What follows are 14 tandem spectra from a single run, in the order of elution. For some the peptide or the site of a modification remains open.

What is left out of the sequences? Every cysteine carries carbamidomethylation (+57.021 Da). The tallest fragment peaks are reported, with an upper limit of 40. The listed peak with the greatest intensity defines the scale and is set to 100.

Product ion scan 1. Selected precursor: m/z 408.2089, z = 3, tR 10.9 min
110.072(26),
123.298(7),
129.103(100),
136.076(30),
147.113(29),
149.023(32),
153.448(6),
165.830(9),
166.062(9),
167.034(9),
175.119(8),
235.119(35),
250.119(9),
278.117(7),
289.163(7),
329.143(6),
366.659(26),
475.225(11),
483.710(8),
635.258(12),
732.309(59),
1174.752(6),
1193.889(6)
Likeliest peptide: KKPHPCGENR [99%]
Marked peaks:
Imm-H 110.072
b2^2+ 129.103
y1 175.119
internal-PH 235.119
y2 289.163
y6^2+ 366.659
y4 475.225
y8^2+ 483.710
y5 635.258
y6 732.309

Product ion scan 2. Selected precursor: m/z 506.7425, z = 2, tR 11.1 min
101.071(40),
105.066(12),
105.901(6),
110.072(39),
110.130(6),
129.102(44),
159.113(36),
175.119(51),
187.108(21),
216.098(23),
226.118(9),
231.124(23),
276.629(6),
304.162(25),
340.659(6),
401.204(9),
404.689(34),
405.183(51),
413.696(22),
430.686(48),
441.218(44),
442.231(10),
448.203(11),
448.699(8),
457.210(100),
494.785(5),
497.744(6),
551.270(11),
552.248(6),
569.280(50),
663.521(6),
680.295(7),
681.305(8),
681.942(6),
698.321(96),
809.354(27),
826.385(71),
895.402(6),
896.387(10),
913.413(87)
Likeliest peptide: VSQEQHER [99%]
Marked peaks:
Imm-Q 101.071
Imm-H 110.072
a2 159.113
y1 175.119
b2 187.108
internal-SQ 216.098
y4-NH3^2+ 276.629
y2 304.162
y5-H2O^2+ 340.659
y6-H2O^2+ 404.689
y6-NH3^2+ 405.183
y6^2+ 413.696
y3 441.218
y7-H2O^2+ 448.203
y7-NH3^2+ 448.699
y7^2+ 457.210
parent-H2O^2+ 497.744
y4-H2O 551.270
y4-NH3 552.248
y4 569.280
y5 698.321
y6-NH3 809.354
y6 826.385
y7-H2O 895.402
y7-NH3 896.387
y7 913.413

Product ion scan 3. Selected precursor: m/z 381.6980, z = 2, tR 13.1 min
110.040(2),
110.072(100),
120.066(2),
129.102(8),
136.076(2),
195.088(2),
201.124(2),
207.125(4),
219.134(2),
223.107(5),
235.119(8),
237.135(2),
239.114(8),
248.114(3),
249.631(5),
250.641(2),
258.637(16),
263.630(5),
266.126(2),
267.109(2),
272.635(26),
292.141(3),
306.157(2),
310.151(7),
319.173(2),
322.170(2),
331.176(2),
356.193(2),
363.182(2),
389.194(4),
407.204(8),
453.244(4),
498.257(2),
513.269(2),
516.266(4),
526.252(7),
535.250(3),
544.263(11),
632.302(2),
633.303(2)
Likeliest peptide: HTAPHVT [95%]
Marked peaks:
Imm-H 110.072
y1 120.066
y2-H2O 201.124
internal-PH-CO 207.125
y2 219.134
internal-PH 235.119
internal-HV 237.135
b2 239.114
b5-H2O^2+ 263.630
b5^2+ 272.635
b3-H2O 292.141
internal-APH 306.157
b3 310.151
b6^2+ 322.170
y3 356.193
b4-H2O 389.194
b4 407.204
y4 453.244
a5 516.266
b5-H2O 526.252
b5 544.263

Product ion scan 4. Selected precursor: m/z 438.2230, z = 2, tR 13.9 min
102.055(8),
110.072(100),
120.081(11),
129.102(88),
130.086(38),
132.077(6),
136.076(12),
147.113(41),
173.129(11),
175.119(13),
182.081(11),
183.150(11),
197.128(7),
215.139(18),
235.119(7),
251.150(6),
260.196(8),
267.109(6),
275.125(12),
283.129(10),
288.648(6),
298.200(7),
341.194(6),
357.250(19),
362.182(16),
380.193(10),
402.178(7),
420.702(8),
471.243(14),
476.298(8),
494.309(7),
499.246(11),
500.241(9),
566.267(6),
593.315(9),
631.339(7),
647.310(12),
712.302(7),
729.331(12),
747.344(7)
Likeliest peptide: unknown

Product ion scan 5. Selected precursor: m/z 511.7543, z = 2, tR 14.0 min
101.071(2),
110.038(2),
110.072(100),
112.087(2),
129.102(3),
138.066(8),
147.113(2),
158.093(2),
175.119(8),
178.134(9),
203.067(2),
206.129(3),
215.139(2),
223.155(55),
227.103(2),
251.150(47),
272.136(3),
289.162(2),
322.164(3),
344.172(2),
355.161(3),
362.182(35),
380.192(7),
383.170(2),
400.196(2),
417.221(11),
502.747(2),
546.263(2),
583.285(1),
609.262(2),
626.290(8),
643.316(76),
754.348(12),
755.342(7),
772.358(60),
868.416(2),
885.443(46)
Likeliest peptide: HLEPEQNR [99%]
Marked peaks:
Imm-Q 101.071
Imm-H 110.072
Imm-R-NH3 112.087
y1-NH3 158.093
y1 175.119
a2 223.155
internal-EP 227.103
b2 251.150
y2-NH3 272.136
y2 289.162
y5^2+ 322.164
internal-PEQ 355.161
b3-H2O 362.182
b3 380.192
y3-NH3 400.196
y3 417.221
parent-H2O^2+ 502.747
y4 546.263
y5-NH3 626.290
y5 643.316
y6-H2O 754.348
y6 772.358
y7-NH3 868.416
y7 885.443

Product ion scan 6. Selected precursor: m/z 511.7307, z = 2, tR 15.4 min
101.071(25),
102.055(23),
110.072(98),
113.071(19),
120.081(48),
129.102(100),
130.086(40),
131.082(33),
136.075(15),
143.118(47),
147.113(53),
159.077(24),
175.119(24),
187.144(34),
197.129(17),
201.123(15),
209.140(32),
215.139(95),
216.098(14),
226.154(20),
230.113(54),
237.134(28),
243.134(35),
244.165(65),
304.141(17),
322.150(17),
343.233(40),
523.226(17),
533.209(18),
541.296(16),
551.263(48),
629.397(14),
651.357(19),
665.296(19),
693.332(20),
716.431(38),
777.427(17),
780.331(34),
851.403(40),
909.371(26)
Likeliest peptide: IEDNPSHPN [99%]
Marked peaks:
Imm-E 102.055
Imm-H 110.072
a2 215.139
y2 230.113
b2 243.134
internal-PSH-H2O 304.141
internal-PSH 322.150
y5 551.263
y6 665.296
y7 780.331
y8 909.371

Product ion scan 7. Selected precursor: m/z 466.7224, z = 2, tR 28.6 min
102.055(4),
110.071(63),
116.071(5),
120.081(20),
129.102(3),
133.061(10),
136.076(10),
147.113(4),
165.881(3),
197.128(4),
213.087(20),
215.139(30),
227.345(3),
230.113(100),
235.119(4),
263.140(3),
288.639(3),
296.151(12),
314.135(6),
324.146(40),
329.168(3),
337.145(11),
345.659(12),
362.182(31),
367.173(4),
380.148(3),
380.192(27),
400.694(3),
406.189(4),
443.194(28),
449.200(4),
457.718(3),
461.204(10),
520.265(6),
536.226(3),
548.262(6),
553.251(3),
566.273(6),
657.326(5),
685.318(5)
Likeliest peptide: ELHWHPN [98%]
Marked peaks:
a1 102.055
Imm-H 110.071
y1 133.061
y2-NH3 213.087
a2 215.139
y2 230.113
internal-HP 235.119
internal-HW-CO 296.151
internal-HW 324.146
y5-NH3^2+ 337.145
y5^2+ 345.659
b3-H2O 362.182
y3 367.173
b3 380.192
b6^2+ 400.694
parent-H2O^2+ 457.718
internal-HWH 461.204
y4-NH3 536.226
b4-H2O 548.262
y4 553.251
b4 566.273
b5-H2O 685.318

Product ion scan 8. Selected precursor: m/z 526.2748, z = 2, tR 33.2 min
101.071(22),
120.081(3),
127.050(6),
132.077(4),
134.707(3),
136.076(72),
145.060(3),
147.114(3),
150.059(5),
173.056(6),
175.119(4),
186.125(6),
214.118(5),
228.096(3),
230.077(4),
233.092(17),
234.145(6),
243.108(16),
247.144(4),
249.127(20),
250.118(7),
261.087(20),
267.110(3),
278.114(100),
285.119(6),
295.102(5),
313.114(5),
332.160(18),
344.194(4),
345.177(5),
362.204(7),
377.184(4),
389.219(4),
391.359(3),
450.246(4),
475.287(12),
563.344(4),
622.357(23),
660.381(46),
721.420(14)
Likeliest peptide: GDGTVFIQSK [99%]
Marked peaks:
Imm-Q 101.071
Imm-F 120.081
a2 145.060
y1 147.114
b2 173.056
b3 230.077
y2 234.145
b4-H2O 313.114
y3-H2O 344.194
y3-NH3 345.177
y3 362.204
y4 475.287
y5 622.357
y6 721.420

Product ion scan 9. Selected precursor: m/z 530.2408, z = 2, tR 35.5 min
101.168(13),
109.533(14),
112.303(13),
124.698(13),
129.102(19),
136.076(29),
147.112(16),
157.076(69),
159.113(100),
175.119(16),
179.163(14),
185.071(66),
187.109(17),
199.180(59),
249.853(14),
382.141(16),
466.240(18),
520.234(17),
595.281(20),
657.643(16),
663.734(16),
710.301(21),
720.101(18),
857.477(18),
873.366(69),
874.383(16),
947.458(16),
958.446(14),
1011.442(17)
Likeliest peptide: SVYDEGSFR [99%]
Marked peaks:
Imm-Y 136.076
a2 159.113
y1 175.119
b2 187.109
y4 466.240
y5 595.281
y6 710.301
y7 873.366

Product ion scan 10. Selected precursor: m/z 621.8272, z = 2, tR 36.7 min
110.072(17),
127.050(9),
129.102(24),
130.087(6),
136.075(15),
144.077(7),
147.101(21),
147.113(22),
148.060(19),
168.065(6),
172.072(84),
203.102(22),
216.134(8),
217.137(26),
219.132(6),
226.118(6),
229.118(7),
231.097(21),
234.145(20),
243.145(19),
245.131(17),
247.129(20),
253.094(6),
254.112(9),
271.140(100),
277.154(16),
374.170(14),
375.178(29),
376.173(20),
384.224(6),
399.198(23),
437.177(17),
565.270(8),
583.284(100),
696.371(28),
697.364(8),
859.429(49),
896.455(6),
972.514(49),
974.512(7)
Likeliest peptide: NGVIYLPSHDK [99%]
Marked peaks:
Imm-H 110.072
y1-H2O 129.102
y1-NH3 130.087
Imm-Y 136.075
a2 144.077
y1 147.113
b2 172.072
a3 243.145
internal-HD 253.094
b3-NH3 254.112
b3 271.140
internal-IY 277.154
b4 384.224
y3 399.198
internal-PSHD 437.177
y5-H2O 565.270
y5 583.284
y6 696.371
y7 859.429
y8 972.514

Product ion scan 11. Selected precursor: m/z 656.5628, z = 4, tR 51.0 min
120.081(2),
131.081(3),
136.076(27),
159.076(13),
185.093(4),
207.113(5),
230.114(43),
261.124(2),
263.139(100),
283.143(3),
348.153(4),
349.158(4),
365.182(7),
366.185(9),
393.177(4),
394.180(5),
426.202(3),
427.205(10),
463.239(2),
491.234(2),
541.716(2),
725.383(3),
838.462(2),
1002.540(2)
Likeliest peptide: YQHHDGQTDIANGANYITLSYNK [60%]
Marked peaks:
y2^2+ 131.081
Imm-Y 136.076
b9^2+ 541.716
y6 725.383
y7 838.462

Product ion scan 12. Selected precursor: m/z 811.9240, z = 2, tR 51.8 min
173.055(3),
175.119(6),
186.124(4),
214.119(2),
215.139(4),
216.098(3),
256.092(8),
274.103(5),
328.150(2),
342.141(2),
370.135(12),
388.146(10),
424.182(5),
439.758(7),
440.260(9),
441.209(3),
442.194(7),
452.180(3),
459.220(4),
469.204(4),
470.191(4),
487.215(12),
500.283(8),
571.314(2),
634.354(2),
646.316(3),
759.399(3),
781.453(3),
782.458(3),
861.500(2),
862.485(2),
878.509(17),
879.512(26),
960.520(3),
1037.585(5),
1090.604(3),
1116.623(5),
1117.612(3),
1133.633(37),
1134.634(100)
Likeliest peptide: DGTNVPGTPPLAPLDR via the M+3 peak [90%]
Marked peaks:
b2 173.055
y1 175.119
internal-NV-CO 186.124
internal-NV 214.119
internal-TN 216.098
b3-H2O 256.092
b3 274.103
b4-H2O 370.135
b4 388.146
y8^2+ 439.758
y8^2+ M+1 440.260
a5 459.220
b5-H2O 469.204
b5-NH3 470.191
b5 487.215
y4 500.283
y5 571.314
y7 781.453
y7 M+1 782.458
y8 878.509
y8 M+1 879.512
y11 1133.633
y11 M+1 1134.634

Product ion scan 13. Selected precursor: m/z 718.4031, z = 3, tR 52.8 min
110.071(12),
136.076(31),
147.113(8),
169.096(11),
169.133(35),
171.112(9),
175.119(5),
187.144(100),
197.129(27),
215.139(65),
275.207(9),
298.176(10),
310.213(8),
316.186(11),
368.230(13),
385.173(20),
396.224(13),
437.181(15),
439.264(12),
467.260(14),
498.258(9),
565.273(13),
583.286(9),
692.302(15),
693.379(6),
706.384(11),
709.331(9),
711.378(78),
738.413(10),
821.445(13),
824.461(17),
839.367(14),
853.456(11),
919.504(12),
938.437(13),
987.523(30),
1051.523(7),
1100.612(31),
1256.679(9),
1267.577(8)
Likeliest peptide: TLTPVLGTNGVIYLPSHDKK [99%]
Marked peaks:
Imm-H 110.071
Imm-Y 136.076
y1 147.113
internal-LG 171.112
a2 187.144
b2-H2O 197.129
b2 215.139
y2 275.207
b3-H2O 298.176
internal-PVL 310.213
b3 316.186
internal-PSHDK 565.273
y6 711.378
y15^2+ 821.445
y7 824.461
y17^2+ 919.504
y8 987.523
y9 1100.612

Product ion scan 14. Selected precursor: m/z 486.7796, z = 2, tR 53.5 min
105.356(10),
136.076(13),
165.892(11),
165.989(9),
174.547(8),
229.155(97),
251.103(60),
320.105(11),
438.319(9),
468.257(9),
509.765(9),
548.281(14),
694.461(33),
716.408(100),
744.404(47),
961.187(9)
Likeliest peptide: DYLRPVPL [75%]
Marked peaks:
Imm-Y 136.076
y2 229.155
a2 251.103
b4 548.281
y6 694.461
a6 716.408
b6 744.404

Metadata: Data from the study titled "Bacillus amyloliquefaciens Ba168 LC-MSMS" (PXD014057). The sample material stems from Bacillus amyloliquefaciens. Shotgun proteomic profiling of the secreted proteins of the biocontrol strain Bacillus amyloliquefaciens Ba168 to identify antimicrobial proteins active against apple blue mold (Penicillium expansum). A single culture supernatant protein sample was analysed; no comparative groups. Sample conditions: strain: Ba168 (CGMCC 6462); material: culture supernatant proteins; medium: inorganic nitrogen medium (glucose, ammonium sulfate); time: 72 h; extract: ammonium sulfate precipitate, tryptic digest. Enzymatic digestion was performed using trypsin. The mass spectrometer used for acquisition was Q Exactive.